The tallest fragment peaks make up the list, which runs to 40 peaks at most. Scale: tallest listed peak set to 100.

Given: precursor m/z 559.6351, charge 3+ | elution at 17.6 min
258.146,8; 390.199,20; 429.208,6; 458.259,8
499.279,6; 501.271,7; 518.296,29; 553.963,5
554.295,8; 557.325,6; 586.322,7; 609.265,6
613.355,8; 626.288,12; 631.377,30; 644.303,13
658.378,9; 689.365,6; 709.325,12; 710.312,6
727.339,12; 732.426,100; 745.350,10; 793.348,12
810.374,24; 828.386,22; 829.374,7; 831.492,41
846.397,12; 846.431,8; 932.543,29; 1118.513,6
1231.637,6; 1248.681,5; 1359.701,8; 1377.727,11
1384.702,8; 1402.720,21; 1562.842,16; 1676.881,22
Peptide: NGKENTTTVTLKDQK
P(correct): 0.99
PTMs: none; Precursor error: +5.6 ppm; Measured neutral mass: 1675.883 Da; Stretches of unproven order: G2-K3, N5-T6, Q14-K15
Peak annotations: {"y2-NH3": 258.146, "y3": 390.199, "b4": 429.208, "y8-NH3++": 458.259, "y4-NH3": 501.271, "y4": 518.296, "p-NH3+++": 553.963, "p-NH3+++ 13C": 554.295, "b6-H2O": 626.288, "y5": 631.377, "b6": 644.303, "y12++": 689.365, "b7-H2O": 727.339, "y6": 732.426, "b7": 745.350, "b8-H2O": 828.386, "b8-NH3": 829.374, "y7": 831.492, "b8": 846.397, "y8": 932.543, "y11": 1248.681, "y12-H2O": 1359.701, "y12": 1377.727, "b13-H2O": 1384.702, "b13": 1402.720, "y14": 1562.842, "p": 1676.881}

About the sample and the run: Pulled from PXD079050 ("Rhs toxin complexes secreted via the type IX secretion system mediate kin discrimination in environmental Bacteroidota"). Sample species: Chryseobacterium nematophagum. The sample: material: culture supernatant (secreted proteins); time: overnight culture; extract: TCA precipitation. Proteins were proteolysed with trypsin. Acquisition was done on timsTOF HT.